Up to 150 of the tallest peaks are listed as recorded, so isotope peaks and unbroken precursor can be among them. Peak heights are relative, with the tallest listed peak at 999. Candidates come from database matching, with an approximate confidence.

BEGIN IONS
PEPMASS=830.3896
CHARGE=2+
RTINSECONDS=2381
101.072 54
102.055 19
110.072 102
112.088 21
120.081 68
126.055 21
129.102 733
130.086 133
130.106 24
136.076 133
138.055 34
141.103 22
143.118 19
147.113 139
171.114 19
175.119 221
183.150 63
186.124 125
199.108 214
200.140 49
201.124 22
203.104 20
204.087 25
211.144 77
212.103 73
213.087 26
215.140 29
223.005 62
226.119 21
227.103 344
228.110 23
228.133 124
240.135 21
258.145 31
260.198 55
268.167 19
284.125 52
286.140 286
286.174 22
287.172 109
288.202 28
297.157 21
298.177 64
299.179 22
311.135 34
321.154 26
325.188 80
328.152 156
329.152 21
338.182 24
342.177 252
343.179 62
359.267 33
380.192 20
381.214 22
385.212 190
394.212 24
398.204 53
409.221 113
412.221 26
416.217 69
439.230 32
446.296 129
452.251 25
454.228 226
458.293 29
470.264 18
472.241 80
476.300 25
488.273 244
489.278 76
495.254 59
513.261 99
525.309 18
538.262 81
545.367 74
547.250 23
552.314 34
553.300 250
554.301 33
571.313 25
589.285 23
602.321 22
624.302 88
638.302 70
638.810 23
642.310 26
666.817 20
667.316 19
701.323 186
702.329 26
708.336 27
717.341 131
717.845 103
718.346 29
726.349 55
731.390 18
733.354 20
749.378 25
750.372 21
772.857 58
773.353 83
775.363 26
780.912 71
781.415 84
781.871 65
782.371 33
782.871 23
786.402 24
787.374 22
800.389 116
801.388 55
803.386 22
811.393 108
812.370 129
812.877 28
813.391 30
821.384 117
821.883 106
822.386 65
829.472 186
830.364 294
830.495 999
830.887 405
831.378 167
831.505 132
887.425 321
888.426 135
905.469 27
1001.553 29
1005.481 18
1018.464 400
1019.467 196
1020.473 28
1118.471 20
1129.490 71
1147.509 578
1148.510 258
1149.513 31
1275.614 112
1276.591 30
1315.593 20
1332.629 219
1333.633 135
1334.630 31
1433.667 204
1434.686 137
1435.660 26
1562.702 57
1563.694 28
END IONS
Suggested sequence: PETGKEMSVYEAYR, confident
Modifications: none; Calculated monoisotopic mass: 1658.7610 Da; Bond coverage: 13 of 13; Protein's organism: Homo sapiens
Interpreted peaks:
| m/z | ion |
|---|---|
| 175.119 | y1 |
| 338.182 | y2 |
| 409.221 | y3 |
| 538.262 | y4 |
| 701.323 | y5 |
| 800.389 | y6 |
| 887.425 | y7 |
| 1018.464 | y8 |
| 1147.509 | y9 |
| 1275.614 | y10 |
| 638.302 | y10(2+) |
| 1332.629 | y11 |
| 666.817 | y11(2+) |
| 1433.667 | y12 |
| 717.341 | y12(2+) |
| 1562.702 | y13 |
| 781.871 | y13(2+) |
| 227.103 | b2 |
| 328.152 | b3 |
| 513.261 | b5 |
| 642.310 | b6 |
| 773.353 | b7 |
| 321.154 | y2-NH3 |
| 1129.490 | y9-H2O |
| 1315.593 | y11-NH3 |
| 708.336 | y12-H2O(2+) |
| 772.857 | y13-H2O(2+) |
| 495.254 | b5-H2O |
| 624.302 | b6-H2O |
| 199.108 | a2 |
| 821.384 | parent-H2O(2+) |
| 186.124 | GK internal |
| 240.135 | KE-H2O internal |
| 258.145 | KE internal |
| 287.172 | TGK internal |
| 416.217 | ETGK internal |
| 102.055 | Imm-E |
| 112.088 | Imm-R-NH3 |
| 136.076 | Imm-Y |
| 329.152 | b3 13C |
| 638.810 | y10(2+) 13C |
| 667.316 | y11(2+) 13C |
| 702.329 | y5 13C |
| 717.845 | y12(2+) 13C |
| 718.346 | y12(2+) 13C2 |
| 782.371 | y13(2+) 13C |
| 782.871 | y13(2+) 13C2 |
| 801.388 | y6 13C |
| 821.883 | parent-H2O(2+) 13C |
| 822.386 | parent-H2O(2+) 13C2 |
| 888.426 | y7 13C |
| 1019.467 | y8 13C |
| 1020.473 | y8 13C2 |
| 1148.510 | y9 13C |
| 1149.513 | y9 13C2 |
| 1333.633 | y11 13C |
| 1334.630 | y11 13C2 |
| 1563.694 | y13 13C |

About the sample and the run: The sample was sourced from Homo sapiens. Experimental condition: material: liver tissue; method: LC-MS/MS, Q Exactive HF. Fragmentation mode: HCD.